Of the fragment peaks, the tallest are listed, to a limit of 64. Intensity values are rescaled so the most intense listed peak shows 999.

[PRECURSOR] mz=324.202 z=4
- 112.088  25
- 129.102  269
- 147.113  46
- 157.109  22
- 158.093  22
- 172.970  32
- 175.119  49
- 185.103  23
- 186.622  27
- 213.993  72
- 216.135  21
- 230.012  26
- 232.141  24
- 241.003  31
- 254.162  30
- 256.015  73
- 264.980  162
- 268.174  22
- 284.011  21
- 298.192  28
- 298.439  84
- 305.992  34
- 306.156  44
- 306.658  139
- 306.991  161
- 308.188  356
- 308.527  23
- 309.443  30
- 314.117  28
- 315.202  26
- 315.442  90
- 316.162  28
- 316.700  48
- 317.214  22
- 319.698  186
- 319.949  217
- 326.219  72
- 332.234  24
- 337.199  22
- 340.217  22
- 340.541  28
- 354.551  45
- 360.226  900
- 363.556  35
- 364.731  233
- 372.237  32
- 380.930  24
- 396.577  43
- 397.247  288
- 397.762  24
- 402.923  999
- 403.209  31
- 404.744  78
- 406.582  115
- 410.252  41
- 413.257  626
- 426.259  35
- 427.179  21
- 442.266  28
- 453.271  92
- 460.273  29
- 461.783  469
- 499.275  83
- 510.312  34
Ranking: {"SKRPPLVRQGR": "99%"}
Calculated mass: 1292.7789 Da | Cleavages seen: 8 of 10 | Source protein: RELT-like protein 2 (RELL2, Q8NC24) | Location: 138-148 | Species: Homo sapiens | Precursor neutral mass: 1292.779 Da
Matched peaks:
imm. R-17: 112.09
y1-18: 157.11
y1-17: 158.09
y1: 175.12
b3^2+: 186.62
b2: 216.14
y2: 232.14
int RP: 254.16
y5^2+: 308.19
p-18^4+: 319.70
p-17^4+: 319.95
b6^2+: 340.22
y9^3+: 360.23
y6^2+: 364.73
b3: 372.24
y10^3+: 402.92
y7-17^2+: 404.74
y7^2+: 413.26
y8-17^2+: 453.27
y8^2+: 461.78
y4-17: 499.28

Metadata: Organism: Homo sapiens. Digestion was done with trypsin. Note that fragmentation was by HCD.